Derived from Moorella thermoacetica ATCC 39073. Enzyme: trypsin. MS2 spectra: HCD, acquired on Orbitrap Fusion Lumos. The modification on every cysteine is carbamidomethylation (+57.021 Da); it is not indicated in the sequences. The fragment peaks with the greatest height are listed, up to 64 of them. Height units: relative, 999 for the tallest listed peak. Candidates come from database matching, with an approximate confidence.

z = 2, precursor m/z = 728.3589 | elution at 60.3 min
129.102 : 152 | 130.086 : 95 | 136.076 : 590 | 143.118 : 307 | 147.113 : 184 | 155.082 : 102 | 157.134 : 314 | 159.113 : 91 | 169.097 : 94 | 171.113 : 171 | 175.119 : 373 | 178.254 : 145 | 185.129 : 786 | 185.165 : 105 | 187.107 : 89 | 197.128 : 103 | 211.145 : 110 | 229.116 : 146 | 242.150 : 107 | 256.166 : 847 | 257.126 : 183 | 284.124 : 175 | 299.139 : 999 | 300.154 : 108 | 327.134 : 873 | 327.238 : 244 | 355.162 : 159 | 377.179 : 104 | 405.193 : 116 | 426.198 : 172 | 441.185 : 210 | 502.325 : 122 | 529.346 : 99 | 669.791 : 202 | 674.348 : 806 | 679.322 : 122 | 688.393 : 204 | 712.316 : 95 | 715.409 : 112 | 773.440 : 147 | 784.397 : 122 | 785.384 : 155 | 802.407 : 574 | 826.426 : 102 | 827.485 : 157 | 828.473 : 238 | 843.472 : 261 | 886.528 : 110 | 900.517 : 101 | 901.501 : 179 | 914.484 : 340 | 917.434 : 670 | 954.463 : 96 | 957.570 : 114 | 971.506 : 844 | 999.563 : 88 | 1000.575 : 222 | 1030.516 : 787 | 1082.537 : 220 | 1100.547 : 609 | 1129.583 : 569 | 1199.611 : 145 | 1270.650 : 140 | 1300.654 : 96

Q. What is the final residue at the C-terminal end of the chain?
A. Arginine (R).

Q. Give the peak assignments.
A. 136.076 (Y immonium) | 175.119 (y1) | 299.139 (a2) | 327.134 (b2) | 377.179 (y3) | 674.348 (y6) | 784.397 (y7-H2O) | 785.384 (y7-NH3) | 802.407 (y7) | 917.434 (y8) | 1030.516 (y9) | 1129.583 (y10)

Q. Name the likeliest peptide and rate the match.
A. YYVLDQPSISDR
P(correct): 99%
Probable second peptide in the scan: LAAVEGPEGEELLK (2+, m/z 727.89): 147.113 (y1) | 185.129 (b2) | 256.166 (b3) | 502.325 (y4) | 688.393 (y6) | 914.484 (y8) | 971.506 (y9) | 1100.547 (y10) | 1199.611 (y11) | 1270.650 (y12)